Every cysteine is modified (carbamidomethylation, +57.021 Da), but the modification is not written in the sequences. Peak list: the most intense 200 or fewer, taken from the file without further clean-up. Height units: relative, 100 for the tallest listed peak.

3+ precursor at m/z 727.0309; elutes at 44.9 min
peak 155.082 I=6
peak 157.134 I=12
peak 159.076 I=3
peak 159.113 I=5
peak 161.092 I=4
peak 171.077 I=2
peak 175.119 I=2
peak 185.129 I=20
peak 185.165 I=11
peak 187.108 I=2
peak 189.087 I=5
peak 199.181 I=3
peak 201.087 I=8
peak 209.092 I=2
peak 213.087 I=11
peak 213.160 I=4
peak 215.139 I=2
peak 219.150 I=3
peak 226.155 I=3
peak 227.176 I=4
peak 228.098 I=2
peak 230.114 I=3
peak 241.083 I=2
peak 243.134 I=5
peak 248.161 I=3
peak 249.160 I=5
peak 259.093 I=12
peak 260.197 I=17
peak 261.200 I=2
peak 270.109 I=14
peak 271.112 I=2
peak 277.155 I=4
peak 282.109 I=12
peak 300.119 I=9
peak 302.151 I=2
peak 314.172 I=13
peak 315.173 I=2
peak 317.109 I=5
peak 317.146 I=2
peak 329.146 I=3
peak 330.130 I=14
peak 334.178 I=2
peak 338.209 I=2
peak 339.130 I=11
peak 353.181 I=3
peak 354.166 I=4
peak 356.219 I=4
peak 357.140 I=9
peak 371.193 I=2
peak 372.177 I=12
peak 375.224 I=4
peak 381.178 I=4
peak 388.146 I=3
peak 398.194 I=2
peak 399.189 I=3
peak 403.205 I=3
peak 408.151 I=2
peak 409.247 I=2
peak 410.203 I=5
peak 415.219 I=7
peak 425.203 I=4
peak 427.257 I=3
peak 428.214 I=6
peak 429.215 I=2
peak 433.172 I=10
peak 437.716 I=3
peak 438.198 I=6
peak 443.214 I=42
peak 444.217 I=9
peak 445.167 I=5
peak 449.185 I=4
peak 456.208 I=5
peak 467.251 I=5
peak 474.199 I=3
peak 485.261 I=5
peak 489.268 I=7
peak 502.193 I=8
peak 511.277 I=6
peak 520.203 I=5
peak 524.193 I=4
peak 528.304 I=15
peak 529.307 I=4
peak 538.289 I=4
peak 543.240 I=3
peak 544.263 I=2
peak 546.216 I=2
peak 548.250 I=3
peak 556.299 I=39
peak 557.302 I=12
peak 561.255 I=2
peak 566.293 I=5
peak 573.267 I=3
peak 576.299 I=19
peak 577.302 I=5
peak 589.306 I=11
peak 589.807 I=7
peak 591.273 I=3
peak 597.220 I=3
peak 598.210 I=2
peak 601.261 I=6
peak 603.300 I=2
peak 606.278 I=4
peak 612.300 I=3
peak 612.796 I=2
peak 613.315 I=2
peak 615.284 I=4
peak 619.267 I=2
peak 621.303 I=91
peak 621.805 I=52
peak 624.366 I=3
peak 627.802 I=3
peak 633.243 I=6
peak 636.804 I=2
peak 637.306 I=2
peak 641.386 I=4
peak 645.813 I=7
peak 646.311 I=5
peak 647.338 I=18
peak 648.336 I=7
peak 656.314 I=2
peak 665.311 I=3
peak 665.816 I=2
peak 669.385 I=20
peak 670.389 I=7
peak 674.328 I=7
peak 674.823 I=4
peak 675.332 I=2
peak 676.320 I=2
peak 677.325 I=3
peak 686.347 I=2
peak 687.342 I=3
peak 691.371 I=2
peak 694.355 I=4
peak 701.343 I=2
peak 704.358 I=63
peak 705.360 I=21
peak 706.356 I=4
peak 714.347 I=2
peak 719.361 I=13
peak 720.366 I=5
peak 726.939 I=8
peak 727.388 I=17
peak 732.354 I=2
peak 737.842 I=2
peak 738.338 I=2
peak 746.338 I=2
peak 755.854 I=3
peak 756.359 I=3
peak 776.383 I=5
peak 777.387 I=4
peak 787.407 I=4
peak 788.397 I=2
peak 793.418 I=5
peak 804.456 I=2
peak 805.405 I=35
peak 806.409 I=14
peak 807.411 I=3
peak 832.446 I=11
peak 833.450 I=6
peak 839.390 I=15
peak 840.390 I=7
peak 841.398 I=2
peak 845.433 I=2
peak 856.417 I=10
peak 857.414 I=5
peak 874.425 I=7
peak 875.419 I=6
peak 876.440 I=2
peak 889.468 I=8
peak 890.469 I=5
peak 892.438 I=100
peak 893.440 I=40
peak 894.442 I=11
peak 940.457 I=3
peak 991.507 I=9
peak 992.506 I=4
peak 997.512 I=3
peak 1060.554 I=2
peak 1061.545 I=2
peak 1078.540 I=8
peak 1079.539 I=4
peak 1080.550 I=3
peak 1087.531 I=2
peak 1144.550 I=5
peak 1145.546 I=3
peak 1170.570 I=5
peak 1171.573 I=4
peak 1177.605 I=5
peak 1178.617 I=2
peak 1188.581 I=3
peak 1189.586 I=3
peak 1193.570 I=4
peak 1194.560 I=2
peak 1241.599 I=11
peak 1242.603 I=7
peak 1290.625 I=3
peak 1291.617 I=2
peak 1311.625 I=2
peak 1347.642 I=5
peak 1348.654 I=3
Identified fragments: 260.197 is y2 | 375.224 is y3 | 489.268 is y4 | 576.299 is y5 | 647.338 is y6 | 704.358 is y7 | 805.405 is y8 | 403.205 is y8(2+) | 892.438 is y9 | 991.507 is y10 | 1078.540 is y11 | 1193.570 is y12 | 1290.625 is y13 | 645.813 is y13(2+) | 1347.642 is y14 | 674.328 is y14(2+) | 755.854 is y15(2+) | 185.129 is b2 | 314.172 is b3 | 443.214 is b4 | 556.299 is b5 | 669.385 is b6 | 832.446 is b7 | 889.468 is b8 | 1188.581 is b11 | 686.347 is y7-18 | 874.425 is y9-18 | 437.716 is y9-18(2+) | 636.804 is y13-18(2+) | 425.203 is b4-18 | 538.289 is b5-18 | 1170.570 is b11-18 | 157.134 is a2 | 415.219 is a4 | 528.304 is a5 | 641.386 is a6 | 804.456 is a7 | 155.082 is int(GP) | 159.076 is int(TG) | 159.113 is int(SV-28) | 161.092 is int(ST-28) | 171.077 is int(ST-18) | 187.108 is int(SV) | 189.087 is int(ST) | 199.181 is int(II-28) | 201.087 is int(AE) | 213.087 is int(PD) | 215.139 is int(EI-28) | 227.176 is int(II) | 230.114 is int(TGA) | 241.083 is int(EE-18) | 243.134 is int(EI) | 249.160 is int(IY-28) | 259.093 is int(EE) | 270.109 is int(GPD) | 277.155 is int(IY) | 282.109 is int(PDS-18) | 300.119 is int(PDS) | 317.109 is int(SND) | 317.146 is int(STGA) | 330.130 is int(AEE) | 334.178 is int(IYG) | 338.209 is int(EII-18) | 354.166 is int(EEI-18) | 356.219 is int(EII) | 357.140 is int(GPDS) | 372.177 is int(EEI) | 388.146 is int(ASND) | 399.189 is int(PDSV) | 433.172 is int(YGPD) | 485.261 is int(EEII) | 261.200 is y2+i | 271.112 is int(GPD)+i | 315.173 is b3+i | 444.217 is b4+i | 529.307 is a5+i | 557.302 is b5+i | 577.302 is y5+i | 637.306 is y13-18(2+)+i | 646.311 is y13(2+)+i | 648.336 is y6+i | 670.389 is b6+i | 674.823 is y14(2+)+i | 675.332 is y14(2+)+2i | 705.360 is y7+i | 706.356 is y7+2i | 756.359 is y15(2+)+i | 806.409 is y8+i | 807.411 is y8+2i | 833.450 is b7+i | 875.419 is y9-18+i | 890.469 is b8+i | 893.440 is y9+i | 894.442 is y9+2i | 992.506 is y10+i | 1079.539 is y11+i | 1080.550 is y11+2i | 1171.573 is b11-18+i | 1189.586 is b11+i | 1194.560 is y12+i | 1291.617 is y13+i | 1348.654 is y14+i
Leading candidate: LAEEIIYGPDSVSTGASNDIK (very high, 99%)
Monoisotopic mass: 2178.0692 Da
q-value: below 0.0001
From protein: ATP-dependent zinc metalloprotease FtsH (ftsH, A0A6L9JP09)
Position in protein: 474-494
Taxon: Photorhabdus laumondii
Residues the ladder does not order: L1-A2, I20-K21

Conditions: Species: Photorhabdus laumondii. The sample was digested using trypsin. The measurements were made on Q Exactive.